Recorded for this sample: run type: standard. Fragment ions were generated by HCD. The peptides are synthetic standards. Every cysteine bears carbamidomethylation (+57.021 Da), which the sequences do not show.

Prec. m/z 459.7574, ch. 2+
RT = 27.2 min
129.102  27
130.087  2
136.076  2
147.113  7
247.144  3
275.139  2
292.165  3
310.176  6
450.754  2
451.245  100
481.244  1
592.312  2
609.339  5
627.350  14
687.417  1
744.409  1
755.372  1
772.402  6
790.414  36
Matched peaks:
ion	m/z
y1+	147.113
y2+	310.176
y5+	627.350
y6+	790.414
b2+	292.165
b5+	609.339
b6+	772.402
y1-H2O+	129.102
y1-NH3+	130.087
b2-NH3+	275.139
b5-NH3+	592.312
b6-NH3+	755.372
a6+	744.409
p-H2O++	450.754
p-NH3++	451.245
int(YGFI)	481.244
imm(Y)	136.076
Hits: {"KYGFIYK": "strong, 95%"}
PTMs: none; Monoisotopic mass: 917.5011 Da; Precursor mass error: -0.9 ppm; Neutral mass: 917.500 Da